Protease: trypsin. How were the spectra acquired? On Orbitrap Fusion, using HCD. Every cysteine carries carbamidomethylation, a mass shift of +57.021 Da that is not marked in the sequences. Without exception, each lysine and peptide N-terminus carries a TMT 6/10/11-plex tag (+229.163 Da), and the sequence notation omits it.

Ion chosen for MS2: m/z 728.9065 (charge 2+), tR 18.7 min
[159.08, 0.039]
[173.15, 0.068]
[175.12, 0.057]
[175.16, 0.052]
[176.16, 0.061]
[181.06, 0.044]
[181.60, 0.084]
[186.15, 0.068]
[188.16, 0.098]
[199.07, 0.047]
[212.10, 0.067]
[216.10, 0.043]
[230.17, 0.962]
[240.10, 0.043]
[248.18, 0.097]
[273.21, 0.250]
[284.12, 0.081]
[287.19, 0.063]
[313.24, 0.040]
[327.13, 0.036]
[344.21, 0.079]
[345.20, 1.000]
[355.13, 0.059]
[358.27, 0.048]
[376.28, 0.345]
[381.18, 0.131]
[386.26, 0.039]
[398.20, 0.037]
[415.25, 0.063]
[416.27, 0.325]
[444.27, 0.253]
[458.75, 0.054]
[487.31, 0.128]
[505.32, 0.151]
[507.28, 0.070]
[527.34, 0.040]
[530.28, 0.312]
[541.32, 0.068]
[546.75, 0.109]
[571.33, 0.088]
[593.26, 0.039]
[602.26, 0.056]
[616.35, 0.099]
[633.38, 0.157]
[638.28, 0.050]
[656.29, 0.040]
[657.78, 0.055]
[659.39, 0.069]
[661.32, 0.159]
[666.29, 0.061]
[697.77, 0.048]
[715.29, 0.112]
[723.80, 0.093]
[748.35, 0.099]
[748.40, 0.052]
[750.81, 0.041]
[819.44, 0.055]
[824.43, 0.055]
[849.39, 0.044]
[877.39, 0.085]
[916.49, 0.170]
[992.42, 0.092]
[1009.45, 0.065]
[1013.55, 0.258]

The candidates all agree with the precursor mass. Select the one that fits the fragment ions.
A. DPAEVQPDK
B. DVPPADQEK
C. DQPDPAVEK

Option B: DVPPADQEK. For the b and y ions, the match counts are 2 for A, 13 for B and 3 for C.

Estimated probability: 99%
Assigned peaks: 230.17: intact tag | 284.12: internal PAD | 345.20: b1 | 358.27: y1-H2O | 376.28: y1 | 381.18: internal PPAD | 416.27: a2 | 444.27: b2 | 458.75: y6²⁺ | 487.31: y2-H2O | 505.32: y2 | 507.28: y7²⁺ | 541.32: b3 | 616.35: y3-NH3 | 633.38: y3 | 638.28: internal PPADQE | 748.40: y4 | 819.44: y5 | 824.43: b6 | 916.49: y6 | 1013.55: y7